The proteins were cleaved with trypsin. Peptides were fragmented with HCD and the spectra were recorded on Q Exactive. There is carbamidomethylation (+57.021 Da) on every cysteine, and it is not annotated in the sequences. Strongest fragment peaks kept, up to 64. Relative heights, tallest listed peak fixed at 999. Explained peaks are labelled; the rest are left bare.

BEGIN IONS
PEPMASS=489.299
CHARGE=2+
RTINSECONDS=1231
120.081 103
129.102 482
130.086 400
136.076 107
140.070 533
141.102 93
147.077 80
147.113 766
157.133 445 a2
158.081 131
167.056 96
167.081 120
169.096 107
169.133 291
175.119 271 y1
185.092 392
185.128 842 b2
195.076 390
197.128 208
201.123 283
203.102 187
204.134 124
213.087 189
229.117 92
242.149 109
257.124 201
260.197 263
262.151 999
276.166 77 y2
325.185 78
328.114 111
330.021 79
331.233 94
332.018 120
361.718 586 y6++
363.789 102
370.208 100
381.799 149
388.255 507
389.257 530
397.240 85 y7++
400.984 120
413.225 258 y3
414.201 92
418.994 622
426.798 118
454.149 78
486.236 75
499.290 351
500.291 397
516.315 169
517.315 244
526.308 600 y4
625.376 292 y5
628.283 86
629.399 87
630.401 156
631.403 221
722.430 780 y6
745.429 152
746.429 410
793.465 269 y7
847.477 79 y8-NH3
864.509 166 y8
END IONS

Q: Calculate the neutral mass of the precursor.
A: First m/z − 1.00728, then × 2: 976.583 Da.

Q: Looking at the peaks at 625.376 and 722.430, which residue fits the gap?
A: Delta = 97.054; match: proline (P) (residue mass 97.053).

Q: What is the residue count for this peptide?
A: 9 residues in total.

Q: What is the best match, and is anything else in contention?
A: LAAPVLHTR
Confidence in the match: almost certain, 99%

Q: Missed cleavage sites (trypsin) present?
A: No missed cleavages.

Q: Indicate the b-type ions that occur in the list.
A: b2.

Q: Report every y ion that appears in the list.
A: y1, y2, y3, y4, y5, y6, y7 and y8.

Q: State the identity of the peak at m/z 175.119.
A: The peak at m/z 175.119 is y1: the last residue (R), charge 1+.